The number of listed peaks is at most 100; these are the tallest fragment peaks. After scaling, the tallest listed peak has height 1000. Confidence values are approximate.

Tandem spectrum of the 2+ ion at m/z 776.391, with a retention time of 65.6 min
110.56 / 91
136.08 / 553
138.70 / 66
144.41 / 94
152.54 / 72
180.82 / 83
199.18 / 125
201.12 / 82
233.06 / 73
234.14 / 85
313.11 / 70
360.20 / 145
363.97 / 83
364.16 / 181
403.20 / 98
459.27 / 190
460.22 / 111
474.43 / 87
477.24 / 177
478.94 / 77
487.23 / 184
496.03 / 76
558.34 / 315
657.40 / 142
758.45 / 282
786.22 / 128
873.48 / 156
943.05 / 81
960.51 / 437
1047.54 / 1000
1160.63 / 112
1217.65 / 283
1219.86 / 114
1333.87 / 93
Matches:
  GGGYGISSDTVVVNAR (0.70)
  GGGYGLSSDTVVVNAR (0.30)
Peak assignments (best match): y3 360.20, y4 459.27, y5 558.34, y6 657.40, y7 758.45, y8 873.48, y9 960.51, y10 1047.54, y11 1160.63, y12 1217.65, b6-H2O 487.23, int(IS) 201.12, immonium Y 136.08

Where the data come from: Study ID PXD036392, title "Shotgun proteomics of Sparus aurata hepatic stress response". Species sampled: Sparus aurata. Label-free shotgun proteomics of gilthead seabream liver to characterise the hepatic stress response. Three separate trials (overcrowding, repeated net handling with air exposure, and hypoxia) each compared a control group with a challenged group in triplicate tanks, with two fish sampled per tank. Conditions of this sample: material: liver; trial: hypoxia; time: 48 h. Digestion: trypsin. The instrument was Q Exactive.